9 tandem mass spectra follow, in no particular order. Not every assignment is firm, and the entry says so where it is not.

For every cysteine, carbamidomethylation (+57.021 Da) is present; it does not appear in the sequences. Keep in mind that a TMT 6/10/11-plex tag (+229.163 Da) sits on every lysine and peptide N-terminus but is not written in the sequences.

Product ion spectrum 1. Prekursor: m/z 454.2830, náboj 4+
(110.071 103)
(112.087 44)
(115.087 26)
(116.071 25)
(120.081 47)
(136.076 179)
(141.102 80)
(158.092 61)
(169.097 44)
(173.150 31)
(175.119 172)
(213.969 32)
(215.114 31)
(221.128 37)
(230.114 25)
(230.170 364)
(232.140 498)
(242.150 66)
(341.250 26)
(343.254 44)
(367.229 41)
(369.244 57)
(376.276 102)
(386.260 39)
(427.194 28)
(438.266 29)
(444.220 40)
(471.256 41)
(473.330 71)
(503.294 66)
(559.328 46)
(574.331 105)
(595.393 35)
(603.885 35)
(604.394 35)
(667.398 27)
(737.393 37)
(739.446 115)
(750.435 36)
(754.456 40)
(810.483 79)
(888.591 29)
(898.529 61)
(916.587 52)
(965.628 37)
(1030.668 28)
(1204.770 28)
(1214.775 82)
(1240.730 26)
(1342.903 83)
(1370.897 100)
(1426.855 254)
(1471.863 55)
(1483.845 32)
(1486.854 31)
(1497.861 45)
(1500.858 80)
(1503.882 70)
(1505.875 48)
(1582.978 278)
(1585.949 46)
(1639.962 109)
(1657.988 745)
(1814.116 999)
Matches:
* LSEKPKPN[Deamidated]GR (prob. 0.99)
Modifications: deamidation on N8; Monoisotopic mass: 1813.1030 Da; Intensity explained: 47%; Bond coverage: 6 of 9; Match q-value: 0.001; Order not shown by the fragments: S2-E3, P5-K6, P7-N8
Matched peaks:
| m/z | ion |
|---|---|
| 1814.116 | prec |
| 232.140 | y2 |
| 230.170 | whole tag |
| 1582.978 | b8 |
| 175.119 | y1 |
| 1370.897 | b6 |
| 1342.903 | a6 |
| 898.529 | y6 |
| 158.092 | y1-NH3 |
| 1471.863 | y9 |
| 916.587 | b4 |
| 559.328 | b3 |
| 343.254 | b1 |
| 112.087 | immonium R-NH3 |
| 444.220 | y4 |
| 215.114 | y2-NH3 |
| 888.591 | a4 |
| 427.194 | y4-NH3 |
| 667.398 | int PKPN[Deamidated] |

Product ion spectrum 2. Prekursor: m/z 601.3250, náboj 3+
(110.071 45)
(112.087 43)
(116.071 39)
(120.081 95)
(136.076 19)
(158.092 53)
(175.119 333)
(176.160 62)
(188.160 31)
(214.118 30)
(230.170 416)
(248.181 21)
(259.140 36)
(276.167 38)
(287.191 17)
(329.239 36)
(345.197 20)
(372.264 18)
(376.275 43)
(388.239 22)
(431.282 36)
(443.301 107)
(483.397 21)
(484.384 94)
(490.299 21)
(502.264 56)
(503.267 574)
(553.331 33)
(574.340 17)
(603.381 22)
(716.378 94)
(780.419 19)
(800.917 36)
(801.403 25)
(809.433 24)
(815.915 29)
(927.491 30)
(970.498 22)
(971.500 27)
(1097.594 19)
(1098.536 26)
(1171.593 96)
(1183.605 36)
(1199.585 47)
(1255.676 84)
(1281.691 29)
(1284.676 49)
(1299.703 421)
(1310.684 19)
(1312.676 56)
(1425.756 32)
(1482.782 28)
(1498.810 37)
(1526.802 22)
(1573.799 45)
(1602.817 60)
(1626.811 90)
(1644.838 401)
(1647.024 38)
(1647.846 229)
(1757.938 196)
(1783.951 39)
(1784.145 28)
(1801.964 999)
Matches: not identified

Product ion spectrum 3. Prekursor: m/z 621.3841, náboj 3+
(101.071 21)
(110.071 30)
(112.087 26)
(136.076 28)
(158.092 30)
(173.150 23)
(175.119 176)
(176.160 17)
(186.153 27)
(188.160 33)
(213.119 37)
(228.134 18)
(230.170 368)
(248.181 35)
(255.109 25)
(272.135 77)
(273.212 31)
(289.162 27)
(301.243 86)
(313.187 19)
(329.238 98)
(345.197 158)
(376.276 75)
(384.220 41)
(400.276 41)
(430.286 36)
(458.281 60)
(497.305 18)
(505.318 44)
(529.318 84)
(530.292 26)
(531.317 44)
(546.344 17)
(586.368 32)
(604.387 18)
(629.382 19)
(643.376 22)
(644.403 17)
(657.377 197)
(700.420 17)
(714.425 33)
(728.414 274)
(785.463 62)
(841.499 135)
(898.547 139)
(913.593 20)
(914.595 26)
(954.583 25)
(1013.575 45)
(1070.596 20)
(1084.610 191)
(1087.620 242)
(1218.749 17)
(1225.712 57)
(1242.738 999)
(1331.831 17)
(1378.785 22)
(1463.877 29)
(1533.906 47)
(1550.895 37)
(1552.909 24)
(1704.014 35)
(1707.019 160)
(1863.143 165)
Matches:
* VAMIKENLEK (prob. 0.80)
Matched peaks:
| m/z | ion |
|---|---|
| 230.170 | whole tag |
| 329.238 | b1 |
| 301.243 | a1 |
| 376.276 | y1 |
| 1533.906 | y9 |
| 505.318 | y2 |
| 531.317 | b3 |
| 400.276 | b2 |
| 644.403 | b4 |
| 1331.831 | y7 |
| 1218.749 | y6 |

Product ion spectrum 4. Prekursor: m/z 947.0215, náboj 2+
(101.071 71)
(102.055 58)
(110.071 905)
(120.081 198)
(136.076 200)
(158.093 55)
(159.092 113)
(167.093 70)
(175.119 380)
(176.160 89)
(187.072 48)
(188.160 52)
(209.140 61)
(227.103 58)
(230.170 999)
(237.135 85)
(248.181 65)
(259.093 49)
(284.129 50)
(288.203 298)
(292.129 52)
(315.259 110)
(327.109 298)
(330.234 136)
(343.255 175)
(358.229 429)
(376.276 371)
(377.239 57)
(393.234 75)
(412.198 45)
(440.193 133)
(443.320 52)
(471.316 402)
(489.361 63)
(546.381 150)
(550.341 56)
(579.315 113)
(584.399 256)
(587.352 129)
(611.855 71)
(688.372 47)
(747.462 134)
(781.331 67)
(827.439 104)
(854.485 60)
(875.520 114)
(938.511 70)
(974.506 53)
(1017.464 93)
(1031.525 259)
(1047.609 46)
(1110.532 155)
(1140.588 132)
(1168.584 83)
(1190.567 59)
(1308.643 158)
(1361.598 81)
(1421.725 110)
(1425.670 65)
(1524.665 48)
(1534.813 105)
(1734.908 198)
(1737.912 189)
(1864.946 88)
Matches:
* QLLYQATEEVAELR picked at isotope +1 (prob. 0.99)
Modifications: only the fixed ones; Monoisotopic mass: 1891.0254 Da; Intensity explained: 43%; Bond coverage: 9 of 13; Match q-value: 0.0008; Order not shown by the fragments: A6-T7, V10-E12
Matched peaks:
| m/z | ion |
|---|---|
| 230.170 | whole tag |
| 358.229 | b1 |
| 471.316 | b2 |
| 175.119 | y1 |
| 288.203 | y2 |
| 584.399 | b3 |
| 136.076 | immonium Y |
| 1308.643 | y11 |
| 330.234 | a1 |
| 747.462 | b4 |
| 587.352 | y5 |
| 875.520 | b5 |
| 1421.725 | y12 |
| 1534.813 | y13 |
| 101.071 | immonium Q |
| 102.055 | immonium E |
| 158.093 | y1-NH3 |
| 443.320 | a2 |
| 1047.609 | b7 |

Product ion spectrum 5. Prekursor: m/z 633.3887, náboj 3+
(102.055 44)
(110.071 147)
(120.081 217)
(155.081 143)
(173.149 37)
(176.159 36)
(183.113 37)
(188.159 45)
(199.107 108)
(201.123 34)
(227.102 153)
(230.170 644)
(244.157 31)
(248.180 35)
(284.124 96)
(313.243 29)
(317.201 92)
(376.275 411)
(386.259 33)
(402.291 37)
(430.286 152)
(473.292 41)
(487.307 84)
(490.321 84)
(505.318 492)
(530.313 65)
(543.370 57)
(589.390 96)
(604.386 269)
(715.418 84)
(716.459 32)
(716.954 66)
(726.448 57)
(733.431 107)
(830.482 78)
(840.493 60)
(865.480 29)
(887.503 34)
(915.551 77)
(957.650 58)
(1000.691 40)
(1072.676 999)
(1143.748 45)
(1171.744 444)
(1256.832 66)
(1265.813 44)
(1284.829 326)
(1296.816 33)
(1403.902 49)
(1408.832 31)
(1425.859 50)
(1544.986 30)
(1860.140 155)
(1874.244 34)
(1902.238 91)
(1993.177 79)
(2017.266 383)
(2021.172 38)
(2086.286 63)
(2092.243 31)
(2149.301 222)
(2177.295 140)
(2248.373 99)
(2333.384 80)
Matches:
* FLVHNVKELEVL (prob. 0.65)
Matched peaks:
| m/z | ion |
|---|---|
| 230.170 | whole tag |
| 120.081 | immonium F |
| 110.071 | immonium H |
| 589.390 | b3 |
| 490.321 | b2 |
| 840.493 | b5 |
| 726.448 | b4 |
| 1425.859 | b8 |
| 102.055 | immonium E |
| 473.292 | y4 |
| 1296.816 | b7 |
| 1408.832 | y10 |

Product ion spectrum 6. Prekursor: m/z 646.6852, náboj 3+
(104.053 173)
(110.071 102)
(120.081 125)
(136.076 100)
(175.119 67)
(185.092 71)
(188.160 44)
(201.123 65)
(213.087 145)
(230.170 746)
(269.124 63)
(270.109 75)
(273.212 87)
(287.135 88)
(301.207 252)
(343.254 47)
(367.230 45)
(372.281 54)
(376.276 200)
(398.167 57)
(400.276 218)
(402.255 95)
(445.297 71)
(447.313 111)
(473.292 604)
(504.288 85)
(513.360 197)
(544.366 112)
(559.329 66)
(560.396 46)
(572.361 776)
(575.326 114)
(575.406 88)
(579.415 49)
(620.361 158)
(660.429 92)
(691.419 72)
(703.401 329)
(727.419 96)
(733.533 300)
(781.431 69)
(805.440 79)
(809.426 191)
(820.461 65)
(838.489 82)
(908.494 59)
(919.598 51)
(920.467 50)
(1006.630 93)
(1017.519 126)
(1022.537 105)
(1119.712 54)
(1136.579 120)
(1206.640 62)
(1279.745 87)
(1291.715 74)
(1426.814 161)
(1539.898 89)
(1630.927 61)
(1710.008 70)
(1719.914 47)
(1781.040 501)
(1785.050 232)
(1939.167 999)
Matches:
* ATAVMPDGQFKDIS (prob. 0.99)
Modifications: only the fixed ones; Monoisotopic mass: 1937.0334 Da; Intensity explained: 41%; Bond coverage: 8 of 13; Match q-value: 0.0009; Order not shown by the fragments: P6-Q9, K11-D12, I13-S14
Matched peaks:
| m/z | ion |
|---|---|
| 572.361 | b4 |
| 230.170 | whole tag |
| 473.292 | b3 |
| 703.401 | b5 |
| 301.207 | b1 |
| 104.053 | immonium M |
| 620.361 | int FKD |
| 120.081 | immonium F |
| 544.366 | a4 |
| 402.255 | b2 |
| 273.212 | a1 |
| 838.489 | y5 |
| 270.109 | int PDG |
| 691.419 | y4 |
| 445.297 | a3 |
| 201.123 | y2-H2O |
| 908.494 | b13-NH3(2+) |
| 398.167 | int PDGQ |
| 1719.914 | b12 |

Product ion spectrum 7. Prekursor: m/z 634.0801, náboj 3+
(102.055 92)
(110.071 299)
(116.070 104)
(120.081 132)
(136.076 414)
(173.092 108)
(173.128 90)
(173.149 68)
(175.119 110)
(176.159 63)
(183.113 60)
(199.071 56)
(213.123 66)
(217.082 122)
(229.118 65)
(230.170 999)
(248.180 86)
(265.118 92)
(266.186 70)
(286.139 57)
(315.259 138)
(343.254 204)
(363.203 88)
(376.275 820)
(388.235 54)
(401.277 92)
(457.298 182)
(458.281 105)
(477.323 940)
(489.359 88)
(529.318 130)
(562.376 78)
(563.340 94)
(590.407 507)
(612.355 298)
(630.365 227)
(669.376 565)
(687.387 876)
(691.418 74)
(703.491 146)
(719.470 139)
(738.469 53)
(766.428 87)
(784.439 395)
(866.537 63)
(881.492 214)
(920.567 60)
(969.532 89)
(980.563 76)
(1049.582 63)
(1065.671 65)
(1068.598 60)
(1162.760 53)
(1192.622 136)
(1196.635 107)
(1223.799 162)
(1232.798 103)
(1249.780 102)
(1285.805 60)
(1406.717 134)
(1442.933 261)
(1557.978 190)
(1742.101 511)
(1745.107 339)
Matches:
* INPLALKESVK picked at isotope +1 (prob. 0.99)
Modifications: only the fixed ones; Monoisotopic mass: 1898.2173 Da; Intensity explained: 24%; Bond coverage: 7 of 10; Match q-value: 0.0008; Order not shown by the fragments: P3-L4, L6-K7, S9-V10
Matched peaks:
| m/z | ion |
|---|---|
| 230.170 | whole tag |
| 376.275 | y1 |
| 1442.933 | y9 |
| 343.254 | b1 |
| 457.298 | b2 |
| 315.259 | a1 |
| 1232.798 | y7 |
| 102.055 | immonium E |
| 562.376 | y3 |
| 691.418 | y4 |
| 738.469 | b5 |

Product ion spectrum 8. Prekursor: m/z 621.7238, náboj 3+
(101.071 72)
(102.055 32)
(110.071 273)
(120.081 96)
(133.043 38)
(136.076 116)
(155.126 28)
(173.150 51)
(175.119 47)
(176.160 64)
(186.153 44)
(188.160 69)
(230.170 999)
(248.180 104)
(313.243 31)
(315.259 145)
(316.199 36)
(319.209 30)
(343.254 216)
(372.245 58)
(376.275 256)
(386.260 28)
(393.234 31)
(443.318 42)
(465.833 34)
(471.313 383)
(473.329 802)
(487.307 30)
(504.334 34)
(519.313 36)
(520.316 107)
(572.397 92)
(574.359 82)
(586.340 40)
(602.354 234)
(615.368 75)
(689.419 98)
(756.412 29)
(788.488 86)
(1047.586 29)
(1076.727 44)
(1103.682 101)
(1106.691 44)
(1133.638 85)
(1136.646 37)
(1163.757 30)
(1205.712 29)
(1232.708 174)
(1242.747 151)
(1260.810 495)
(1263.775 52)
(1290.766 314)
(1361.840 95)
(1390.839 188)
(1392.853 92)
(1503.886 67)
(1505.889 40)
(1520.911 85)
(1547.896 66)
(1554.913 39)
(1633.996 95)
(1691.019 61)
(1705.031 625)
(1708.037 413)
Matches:
* LQMPSFKVPK picked at isotope +1 (prob. 0.99)
Modifications: only the fixed ones; Monoisotopic mass: 1861.1468 Da; Intensity explained: 53%; Bond coverage: 8 of 9; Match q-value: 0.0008; Order not shown by the fragments: F6-K7
Matched peaks:
| m/z | ion |
|---|---|
| 230.170 | whole tag |
| 473.329 | y2 |
| 1260.810 | y7 |
| 471.313 | b2 |
| 1290.766 | b7 |
| 376.275 | y1 |
| 602.354 | b3 |
| 343.254 | b1 |
| 315.259 | a1 |
| 689.419 | int PSFK |
| 120.081 | immonium F |
| 572.397 | y3 |
| 788.488 | int PSFKV |
| 574.359 | a3 |
| 101.071 | immonium Q |
| 1076.727 | y5 |
| 443.318 | a2 |
| 1163.757 | y6 |

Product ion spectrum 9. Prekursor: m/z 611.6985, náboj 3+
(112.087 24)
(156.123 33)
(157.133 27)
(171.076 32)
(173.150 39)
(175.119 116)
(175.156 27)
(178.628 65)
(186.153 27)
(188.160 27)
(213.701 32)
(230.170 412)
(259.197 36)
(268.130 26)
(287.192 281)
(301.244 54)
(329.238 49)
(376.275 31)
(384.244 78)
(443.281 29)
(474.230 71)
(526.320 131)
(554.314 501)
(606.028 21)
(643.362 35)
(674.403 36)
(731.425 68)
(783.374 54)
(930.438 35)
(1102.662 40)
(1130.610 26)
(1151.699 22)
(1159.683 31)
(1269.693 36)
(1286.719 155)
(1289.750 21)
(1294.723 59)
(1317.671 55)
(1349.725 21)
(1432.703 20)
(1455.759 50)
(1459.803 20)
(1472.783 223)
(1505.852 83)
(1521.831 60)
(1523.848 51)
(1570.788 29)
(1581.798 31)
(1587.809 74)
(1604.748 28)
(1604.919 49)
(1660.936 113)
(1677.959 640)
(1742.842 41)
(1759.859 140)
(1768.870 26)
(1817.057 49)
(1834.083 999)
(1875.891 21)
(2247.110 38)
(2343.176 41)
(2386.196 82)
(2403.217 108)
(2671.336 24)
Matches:
* VNTNSKGPSNK (prob. 0.85)
Modifications: only the fixed ones; Monoisotopic mass: 1832.0724 Da; Intensity explained: 16%; Bond coverage: 6 of 10; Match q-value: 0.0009; Order not shown by the fragments: N4-K6, P8-N10
Matched peaks:
| m/z | ion |
|---|---|
| 230.170 | whole tag |
| 526.320 | b3-H2O |
| 731.425 | y5 |
| 301.244 | a1 |
| 329.238 | b1 |
| 1102.662 | b6 |
| 674.403 | y4 |
| 1159.683 | b7 |
| 376.275 | y1 |
| 443.281 | b2 |
| 606.028 | prec-NH3(3+) |
| 1289.750 | y8 |

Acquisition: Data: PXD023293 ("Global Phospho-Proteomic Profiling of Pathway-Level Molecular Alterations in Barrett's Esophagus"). The sample comes from Homo sapiens. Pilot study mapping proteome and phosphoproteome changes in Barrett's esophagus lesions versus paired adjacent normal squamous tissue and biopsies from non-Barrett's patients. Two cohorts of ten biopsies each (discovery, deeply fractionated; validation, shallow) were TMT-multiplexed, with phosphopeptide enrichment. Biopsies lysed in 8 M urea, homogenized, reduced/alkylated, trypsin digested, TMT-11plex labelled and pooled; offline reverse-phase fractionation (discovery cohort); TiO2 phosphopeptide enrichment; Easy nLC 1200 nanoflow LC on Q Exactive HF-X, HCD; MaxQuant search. For digestion, trypsin was used. Measurements were performed with Q Exactive HF-X as the instrument. Where isotope peaks gave a fragment's charge, it was converted to its singly charged m/z.